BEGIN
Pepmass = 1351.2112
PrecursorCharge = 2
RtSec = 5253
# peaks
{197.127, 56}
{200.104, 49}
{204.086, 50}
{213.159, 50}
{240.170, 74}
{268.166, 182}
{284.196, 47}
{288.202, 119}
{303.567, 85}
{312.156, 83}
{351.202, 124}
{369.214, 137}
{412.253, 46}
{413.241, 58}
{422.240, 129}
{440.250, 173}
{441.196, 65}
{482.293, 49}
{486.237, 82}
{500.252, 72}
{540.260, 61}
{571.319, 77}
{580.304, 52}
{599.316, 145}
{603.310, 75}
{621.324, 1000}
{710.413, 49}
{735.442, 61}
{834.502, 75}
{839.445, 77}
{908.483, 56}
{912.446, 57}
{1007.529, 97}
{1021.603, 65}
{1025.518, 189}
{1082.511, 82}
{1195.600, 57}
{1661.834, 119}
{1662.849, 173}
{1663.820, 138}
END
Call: VLAEWPDTLPLSLALGTVGM(ox)PGLTAY
P(correct): 0.90
Also possible: -
Modified residues: oxidation on M20
Molecular formula: C125H197N27O37S
Calculated monoisotopic mass: 2700.4084 Da
Precursor mass error: -0.2 ppm
Intensity explained: 57%
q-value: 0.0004
From protein: Prostaglandin reductase 1 (PTGR1, Q3SZJ4)
Protein positions: 105-130
Precursor neutral mass: 2700.408 Da
Peptide ends: one end was not made by the enzyme
Stretches of unproven order: V1-L2, P6-T8, P10-A14, G16-M20, P21-Y26
Peaks accounted for: y6 621.324; b9 1025.518; PGL internal 268.166; PGLTA internal 440.250; b5 599.316; PGLT internal 369.214; b9-H2O 1007.529; y11 1082.511; a5 571.319; y6-H2O 603.310; LAEW internal 500.252; b4 413.241; y12 1195.600; b8 912.446; b2 213.159; PLSLA internal 482.293; b3 284.196

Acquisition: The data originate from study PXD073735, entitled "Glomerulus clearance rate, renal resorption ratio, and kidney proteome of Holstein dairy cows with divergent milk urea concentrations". The sample was prepared from Bos taurus. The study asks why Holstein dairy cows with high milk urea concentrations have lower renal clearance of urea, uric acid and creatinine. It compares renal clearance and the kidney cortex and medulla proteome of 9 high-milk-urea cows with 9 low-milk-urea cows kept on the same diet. Sample details: strain: German Holstein; material: kidney cortex and medulla; medium: total mixed ration, 15% crude protein. Digestion enzyme: trypsin. What were the spectra measured on? Q Exactive HF.